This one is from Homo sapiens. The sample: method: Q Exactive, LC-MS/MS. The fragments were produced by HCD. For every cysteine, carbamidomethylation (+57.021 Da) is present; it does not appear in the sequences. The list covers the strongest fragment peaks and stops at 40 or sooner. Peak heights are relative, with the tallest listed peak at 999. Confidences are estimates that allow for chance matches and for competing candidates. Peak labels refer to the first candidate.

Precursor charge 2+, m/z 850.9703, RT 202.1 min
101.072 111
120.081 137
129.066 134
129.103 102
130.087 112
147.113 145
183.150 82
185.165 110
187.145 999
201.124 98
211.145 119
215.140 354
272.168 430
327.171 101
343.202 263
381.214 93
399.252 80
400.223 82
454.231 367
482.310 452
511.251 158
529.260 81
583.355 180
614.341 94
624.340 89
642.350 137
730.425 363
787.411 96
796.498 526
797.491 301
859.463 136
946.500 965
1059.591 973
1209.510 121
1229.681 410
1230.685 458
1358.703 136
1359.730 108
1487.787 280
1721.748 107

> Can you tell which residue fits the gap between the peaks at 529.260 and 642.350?
With a residue mass of 113.084, leucine or isoleucine (L/I) matches the gap of 113.090.

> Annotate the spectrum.
272.168 y(2), 482.310 y(4), 583.355 y(5), 730.425 y(6), 859.463 y(7), 946.500 y(8), 1059.591 y(9), 1229.681 y(11), 215.140 b(2), 343.202 b(4), 529.260 b(6), 642.350 b(7), 454.231 b(5)-H2O, 511.251 b(6)-H2O, 624.340 b(7)-H2O, 187.145 a(2), 101.072 int. GA-CO, 129.066 int. GA, 183.150 int. PL-CO, 201.124 int. IS, 211.145 int. PL, 120.081 immonium F, 1230.685 y(11)+i

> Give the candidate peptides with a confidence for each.
TLGAEGIISEFTPLPR, near certain

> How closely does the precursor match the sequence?
Compared with the calculated m/z (850.9645), the error amounts to +6.8 ppm.

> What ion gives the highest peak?
The ion a(2) gives the peak at m/z 187.145; it corresponds to the first 2 residues (TL), charge 1+, minus CO.

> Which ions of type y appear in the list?
y2, y4, y5, y6, y7, y8, y9 and y11.

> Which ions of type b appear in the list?
b2, b4, b6 and b7.